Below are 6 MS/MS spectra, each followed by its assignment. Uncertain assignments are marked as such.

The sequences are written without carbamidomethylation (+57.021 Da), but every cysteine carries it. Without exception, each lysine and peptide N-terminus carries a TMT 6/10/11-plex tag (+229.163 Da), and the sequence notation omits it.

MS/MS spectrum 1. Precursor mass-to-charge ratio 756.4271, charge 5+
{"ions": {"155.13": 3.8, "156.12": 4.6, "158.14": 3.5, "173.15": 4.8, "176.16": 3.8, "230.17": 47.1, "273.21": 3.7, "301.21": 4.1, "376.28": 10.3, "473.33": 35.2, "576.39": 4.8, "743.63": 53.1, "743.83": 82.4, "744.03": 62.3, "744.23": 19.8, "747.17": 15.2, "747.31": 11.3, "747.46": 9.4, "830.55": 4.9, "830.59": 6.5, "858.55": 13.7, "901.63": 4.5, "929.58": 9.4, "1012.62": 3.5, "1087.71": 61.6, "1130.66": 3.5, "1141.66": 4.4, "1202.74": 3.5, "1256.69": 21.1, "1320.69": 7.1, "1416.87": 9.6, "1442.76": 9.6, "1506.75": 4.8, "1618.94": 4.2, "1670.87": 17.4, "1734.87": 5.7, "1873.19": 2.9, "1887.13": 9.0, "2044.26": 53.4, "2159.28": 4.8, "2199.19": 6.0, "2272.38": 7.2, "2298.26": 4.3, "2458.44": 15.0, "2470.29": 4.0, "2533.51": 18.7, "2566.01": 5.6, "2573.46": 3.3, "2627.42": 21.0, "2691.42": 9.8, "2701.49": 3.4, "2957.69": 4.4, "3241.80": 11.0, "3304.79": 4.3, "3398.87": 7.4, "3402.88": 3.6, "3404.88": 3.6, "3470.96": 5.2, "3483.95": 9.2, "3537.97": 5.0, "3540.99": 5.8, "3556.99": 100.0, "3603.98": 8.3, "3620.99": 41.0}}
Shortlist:
1. AAKEAM(ox)EDGEIDGNKVTLDWAKPK | 99%
Molecular formula: C153[13C]20H282N35[15N]5O50S | Explained intensity: 68%
Assignments: y1 = 376.28; y2 = 473.33; y3 = 830.59; y4 = 901.63; y5 = 1087.71; y6 = 1202.74; y8 = 1416.87; y10 = 1873.19; y12 = 2044.26; y13 = 2159.28; y14 = 2272.38; y16 = 2458.44; y17 = 2573.46; b1 = 301.21; b4 = 858.55; b5 = 929.58; b8 = 1320.69; b10 = 1506.75; b12 = 1734.87; b19 = 2691.42; b6-CH4SO = 1012.62; b7-CH4SO = 1141.66; b8-CH4SO = 1256.69; b10-CH4SO = 1442.76; b12-CH4SO = 1670.87; b15-CH4SO = 2199.19; b16-CH4SO = 2298.26; b19-CH4SO = 2627.42; b22-CH4SO = 3241.80; a1 = 273.21; a4 = 830.55; precursor-CH4SO⁵⁺ = 743.63; intact tag = 230.17; precursor-CH4SO⁵⁺ isotope = 743.83; precursor-CH4SO⁵⁺ 2nd isotope = 744.03; precursor-CH4SO⁵⁺ 3rd isotope = 744.23

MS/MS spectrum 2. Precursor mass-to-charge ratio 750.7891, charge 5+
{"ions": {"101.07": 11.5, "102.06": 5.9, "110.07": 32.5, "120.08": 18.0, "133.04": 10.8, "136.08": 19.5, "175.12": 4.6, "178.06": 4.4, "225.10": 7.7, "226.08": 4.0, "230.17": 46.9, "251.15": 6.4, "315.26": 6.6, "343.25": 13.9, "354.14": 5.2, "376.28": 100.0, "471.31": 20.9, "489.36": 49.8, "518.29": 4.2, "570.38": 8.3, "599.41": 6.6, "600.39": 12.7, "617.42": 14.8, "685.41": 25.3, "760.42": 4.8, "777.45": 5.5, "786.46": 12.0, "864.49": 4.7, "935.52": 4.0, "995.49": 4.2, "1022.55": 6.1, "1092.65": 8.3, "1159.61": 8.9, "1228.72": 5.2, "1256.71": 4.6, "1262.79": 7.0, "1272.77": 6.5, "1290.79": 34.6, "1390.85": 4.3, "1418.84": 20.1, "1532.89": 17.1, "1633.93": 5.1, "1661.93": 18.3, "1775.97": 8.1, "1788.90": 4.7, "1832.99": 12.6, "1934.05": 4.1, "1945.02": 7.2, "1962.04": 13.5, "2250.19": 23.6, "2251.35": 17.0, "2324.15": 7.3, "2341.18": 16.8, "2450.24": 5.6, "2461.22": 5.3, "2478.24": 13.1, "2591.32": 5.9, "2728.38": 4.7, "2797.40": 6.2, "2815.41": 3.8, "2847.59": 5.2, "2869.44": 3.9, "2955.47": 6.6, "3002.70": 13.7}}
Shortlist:
1. IQVDTFKQNENGEYTDHLHSASCQIK | 99%
Molecular formula: C154[13C]12H260N41[15N]3O52S | Explained intensity: 88%
Assignments: y1 = 376.28; y2 = 489.36; y3 = 617.42; y4 = 777.45; y5 = 864.49; y6 = 935.52; y7 = 1022.55; y8 = 1159.61; y13 = 1788.90; b1 = 343.25; b2 = 471.31; b3 = 570.38; b4 = 685.41; b5 = 786.46; b7 = 1290.79; b8 = 1418.84; b9 = 1532.89; b10 = 1661.93; b11 = 1775.97; b12 = 1832.99; b13 = 1962.04; b16 = 2341.18; b17 = 2478.24; b18 = 2591.32; b19 = 2728.38; b20 = 2815.41; y3-H2O = 599.41; y3-NH3 = 600.39; y4-NH3 = 760.42; b7-H2O = 1272.77; b13-NH3 = 1945.02; b16-NH3 = 2324.15; b17-NH3 = 2461.22; b20-H2O = 2797.40; b21-NH3 = 2869.44; b22-H2O = 2955.47; a1 = 315.26; a7 = 1262.79; a8 = 1390.85; a10 = 1633.93; a13 = 1934.05; a17 = 2450.24; int(HS) = 225.10; int(HL) = 251.15; int(TDH) = 354.14; imm(Q) = 101.07; imm(E) = 102.06; imm(H) = 110.07; imm(F) = 120.08; imm(C(cam)) = 133.04; imm(Y) = 136.08; intact tag = 230.17

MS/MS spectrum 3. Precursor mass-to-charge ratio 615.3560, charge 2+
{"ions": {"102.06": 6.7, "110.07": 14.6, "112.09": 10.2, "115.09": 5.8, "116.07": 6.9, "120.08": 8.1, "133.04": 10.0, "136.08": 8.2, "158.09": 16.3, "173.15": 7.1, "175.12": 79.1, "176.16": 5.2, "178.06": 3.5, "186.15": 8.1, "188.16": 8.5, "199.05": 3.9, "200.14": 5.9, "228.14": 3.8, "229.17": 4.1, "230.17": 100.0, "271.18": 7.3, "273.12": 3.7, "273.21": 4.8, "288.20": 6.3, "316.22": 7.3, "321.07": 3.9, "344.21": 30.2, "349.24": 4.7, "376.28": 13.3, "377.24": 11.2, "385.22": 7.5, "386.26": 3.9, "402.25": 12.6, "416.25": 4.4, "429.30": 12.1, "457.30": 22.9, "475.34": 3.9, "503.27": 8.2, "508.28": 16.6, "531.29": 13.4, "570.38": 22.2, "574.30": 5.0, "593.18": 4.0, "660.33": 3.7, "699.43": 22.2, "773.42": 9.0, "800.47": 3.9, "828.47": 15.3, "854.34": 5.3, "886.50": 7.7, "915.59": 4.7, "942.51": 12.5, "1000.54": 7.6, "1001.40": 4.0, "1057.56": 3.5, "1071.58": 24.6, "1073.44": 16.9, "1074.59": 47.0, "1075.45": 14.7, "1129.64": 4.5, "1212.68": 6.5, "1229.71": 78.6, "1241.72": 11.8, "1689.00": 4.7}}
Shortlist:
1. NILEENLR | 50%
2. NILEENIR | 50%
Assignments (first sequence): y1 = 175.12; y2 = 288.20; y3 = 402.25; y4 = 531.29; y5 = 660.33; y6 = 773.42; y7 = 886.50; b1 = 344.21; b2 = 457.30; b3 = 570.38; b4 = 699.43; b5 = 828.47; b6 = 942.51; y1-NH3 = 158.09; y2-NH3 = 271.18; y3-NH3 = 385.22; a1 = 316.22; a2 = 429.30; a5 = 800.47; precursor = 1229.71; imm(E) = 102.06; imm(R-NH3) = 112.09; intact tag = 230.17

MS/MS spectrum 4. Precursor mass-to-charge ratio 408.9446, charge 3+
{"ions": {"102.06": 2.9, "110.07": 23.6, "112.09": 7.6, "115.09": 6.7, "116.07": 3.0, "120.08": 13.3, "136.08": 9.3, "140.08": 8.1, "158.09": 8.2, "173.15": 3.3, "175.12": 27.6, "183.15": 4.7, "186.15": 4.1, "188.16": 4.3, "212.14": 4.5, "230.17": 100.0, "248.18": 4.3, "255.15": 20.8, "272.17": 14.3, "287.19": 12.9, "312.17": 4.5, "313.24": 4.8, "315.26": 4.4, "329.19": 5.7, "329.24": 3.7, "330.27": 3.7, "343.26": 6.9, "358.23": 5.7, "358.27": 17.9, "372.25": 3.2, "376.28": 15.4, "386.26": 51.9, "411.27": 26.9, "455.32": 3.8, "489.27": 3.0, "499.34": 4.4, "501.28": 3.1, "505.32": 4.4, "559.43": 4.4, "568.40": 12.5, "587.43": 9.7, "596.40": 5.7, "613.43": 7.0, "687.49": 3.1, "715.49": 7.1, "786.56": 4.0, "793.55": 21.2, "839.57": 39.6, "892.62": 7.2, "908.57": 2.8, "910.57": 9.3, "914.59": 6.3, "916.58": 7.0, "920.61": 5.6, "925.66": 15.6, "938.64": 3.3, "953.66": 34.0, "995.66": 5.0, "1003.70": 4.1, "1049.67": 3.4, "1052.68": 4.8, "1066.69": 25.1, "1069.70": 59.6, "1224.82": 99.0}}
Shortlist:
1. GVPLKPR | 95%
Molecular formula: C51[13C]8H103N13[15N]2O12 | Explained intensity: 55%
Assignments: y1 = 175.12; y2 = 272.17; y5 = 839.57; y6 = 938.64; b1 = 287.19; b2 = 386.26; b4 = 596.40; b5 = 953.66; y1-NH3 = 158.09; y2-NH3 = 255.15; a2 = 358.27; a3 = 455.32; a4 = 568.40; a5 = 925.66; precursor = 1224.82; imm(R-NH3) = 112.09; intact tag = 230.17

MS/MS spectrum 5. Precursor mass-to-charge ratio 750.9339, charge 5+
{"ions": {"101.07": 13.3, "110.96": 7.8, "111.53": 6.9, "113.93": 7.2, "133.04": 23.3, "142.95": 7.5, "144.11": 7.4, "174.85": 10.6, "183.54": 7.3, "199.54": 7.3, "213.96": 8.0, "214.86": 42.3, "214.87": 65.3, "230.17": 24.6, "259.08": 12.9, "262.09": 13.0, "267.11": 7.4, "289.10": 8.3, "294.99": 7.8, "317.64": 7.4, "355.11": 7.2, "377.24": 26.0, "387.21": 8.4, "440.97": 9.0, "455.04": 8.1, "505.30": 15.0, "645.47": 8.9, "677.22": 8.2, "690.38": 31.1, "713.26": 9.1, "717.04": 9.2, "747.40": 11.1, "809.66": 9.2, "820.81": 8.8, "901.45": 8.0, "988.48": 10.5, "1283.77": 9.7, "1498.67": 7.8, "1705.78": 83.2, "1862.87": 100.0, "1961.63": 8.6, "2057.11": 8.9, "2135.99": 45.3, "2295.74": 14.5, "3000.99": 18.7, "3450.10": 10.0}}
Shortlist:
1. FQGQTCEM(ox)CQTCLGVCAEHKECVQCR | 60%
Assignments: y11 = 1705.78; b1 = 377.24; b2 = 505.30; b4 = 690.38; imm(Q) = 101.07; imm(C(cam)) = 133.04; intact tag = 230.17

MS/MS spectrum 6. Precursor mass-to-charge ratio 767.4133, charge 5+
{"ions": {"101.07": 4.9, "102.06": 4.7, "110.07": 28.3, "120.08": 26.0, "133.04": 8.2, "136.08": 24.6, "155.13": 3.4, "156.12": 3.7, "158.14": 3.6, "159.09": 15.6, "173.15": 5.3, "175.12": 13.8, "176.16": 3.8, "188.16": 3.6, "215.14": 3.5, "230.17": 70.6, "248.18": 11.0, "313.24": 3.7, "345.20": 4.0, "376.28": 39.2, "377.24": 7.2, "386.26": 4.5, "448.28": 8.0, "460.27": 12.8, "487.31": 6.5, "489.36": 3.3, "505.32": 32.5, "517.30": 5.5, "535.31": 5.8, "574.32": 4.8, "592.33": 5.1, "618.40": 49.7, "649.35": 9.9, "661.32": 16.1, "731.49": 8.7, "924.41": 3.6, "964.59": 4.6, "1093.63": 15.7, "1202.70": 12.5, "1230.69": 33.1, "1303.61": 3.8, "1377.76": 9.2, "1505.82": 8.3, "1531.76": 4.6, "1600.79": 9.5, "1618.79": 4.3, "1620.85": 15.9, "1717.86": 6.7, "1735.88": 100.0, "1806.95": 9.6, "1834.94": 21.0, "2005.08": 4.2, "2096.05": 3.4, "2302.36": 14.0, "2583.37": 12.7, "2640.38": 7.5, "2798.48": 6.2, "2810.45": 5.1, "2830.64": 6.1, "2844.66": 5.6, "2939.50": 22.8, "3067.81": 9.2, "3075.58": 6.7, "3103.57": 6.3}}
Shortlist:
1. DVYKEHFQDDVFNEKGWNYILEK | 99%
Molecular formula: C167[13C]16H270N36[15N]4O49 | Explained intensity: 69%
Assignments: y1 = 376.28; y2 = 505.32; y3 = 618.40; y4 = 731.49; b1 = 345.20; b4 = 964.59; b5 = 1093.63; b6 = 1230.69; b7 = 1377.76; b8 = 1505.82; b9 = 1620.85; b10 = 1735.88; b11 = 1834.94; b13 = 2096.05; b18 = 2939.50; y2-H2O = 487.31; b10-H2O = 1717.86; a6 = 1202.70; a11 = 1806.95; imm(Q) = 101.07; imm(E) = 102.06; imm(H) = 110.07; imm(F) = 120.08; imm(Y) = 136.08; imm(W) = 159.09; intact tag = 230.17

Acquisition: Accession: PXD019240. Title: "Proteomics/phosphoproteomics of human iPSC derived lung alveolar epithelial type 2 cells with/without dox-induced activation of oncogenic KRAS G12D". The sample comes from Homo sapiens. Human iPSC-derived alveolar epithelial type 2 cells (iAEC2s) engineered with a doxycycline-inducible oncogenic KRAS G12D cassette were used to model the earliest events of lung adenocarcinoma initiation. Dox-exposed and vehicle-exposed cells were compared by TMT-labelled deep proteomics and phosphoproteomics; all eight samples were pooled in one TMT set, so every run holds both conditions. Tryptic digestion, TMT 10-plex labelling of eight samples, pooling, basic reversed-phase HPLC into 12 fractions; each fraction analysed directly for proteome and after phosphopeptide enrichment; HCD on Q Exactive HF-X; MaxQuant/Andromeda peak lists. Digestion was done with trypsin. The peptides were measured on Q Exactive HF-X. Processing: isotope clusters collapsed and converted to charge 1; other peaks left as measured.